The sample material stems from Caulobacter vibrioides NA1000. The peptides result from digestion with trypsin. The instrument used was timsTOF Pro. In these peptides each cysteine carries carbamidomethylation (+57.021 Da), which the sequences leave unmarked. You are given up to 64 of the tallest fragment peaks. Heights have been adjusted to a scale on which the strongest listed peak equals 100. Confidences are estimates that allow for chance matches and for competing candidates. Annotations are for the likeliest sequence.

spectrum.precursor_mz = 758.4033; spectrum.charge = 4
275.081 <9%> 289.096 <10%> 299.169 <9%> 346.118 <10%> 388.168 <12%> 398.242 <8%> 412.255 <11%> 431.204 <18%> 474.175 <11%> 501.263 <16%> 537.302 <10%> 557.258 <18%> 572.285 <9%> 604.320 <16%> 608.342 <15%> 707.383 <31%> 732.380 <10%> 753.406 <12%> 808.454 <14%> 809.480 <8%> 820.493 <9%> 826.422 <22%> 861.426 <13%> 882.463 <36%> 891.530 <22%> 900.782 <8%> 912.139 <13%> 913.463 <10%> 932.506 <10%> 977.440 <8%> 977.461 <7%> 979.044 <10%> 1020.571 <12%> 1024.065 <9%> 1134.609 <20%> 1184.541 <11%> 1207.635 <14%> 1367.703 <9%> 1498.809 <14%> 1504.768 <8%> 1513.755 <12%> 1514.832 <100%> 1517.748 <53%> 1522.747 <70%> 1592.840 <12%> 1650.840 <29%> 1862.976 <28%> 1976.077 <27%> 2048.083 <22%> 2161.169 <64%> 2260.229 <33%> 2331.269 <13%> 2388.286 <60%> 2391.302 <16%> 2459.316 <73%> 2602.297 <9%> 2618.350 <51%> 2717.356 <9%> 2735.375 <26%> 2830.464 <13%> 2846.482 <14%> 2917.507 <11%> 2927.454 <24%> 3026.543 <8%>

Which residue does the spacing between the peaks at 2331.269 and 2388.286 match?
The gap comes to 57.017. The residue that fits is glycine (G), residue mass 57.021.

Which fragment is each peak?
2459.316 (y25) | 1522.747 (y15) | 2161.169 (y21) | 2388.286 (y24) | 882.463 (y17^2) | 2260.229 (y22) | 1650.840 (y16) | 1862.976 (y18) | 1976.077 (y19) | 557.258 (y10^2) | 604.320 (y5) | 2846.482 (y28) | 2331.269 (y23) | 861.426 (y8) | 2917.507 (y29) | 1184.541 (y11) | 412.255 (b4) | 732.380 (y7) | 289.096 (CAG internal) | 346.118 (NCA internal) | 572.285 (b5) | 1024.065 (y20^2) | 275.081 (NC internal) | 299.169 (ALN internal) | 2602.297 (y26-NH3) | 398.242 (VNAL internal)

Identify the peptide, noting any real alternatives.
* LALNCAGAVNALVLKPAGIAHDEGAAQVMR (confident)

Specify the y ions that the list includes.
y5, y7, y8, y10, y11, y15, y16, y17, y18, y19, y20, y21, y22, y23, y24, y25, y28 and y29.

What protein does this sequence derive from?
2-dehydropantoate 2-reductase (CC_0261, Q9ABG6), residues 176 to 205.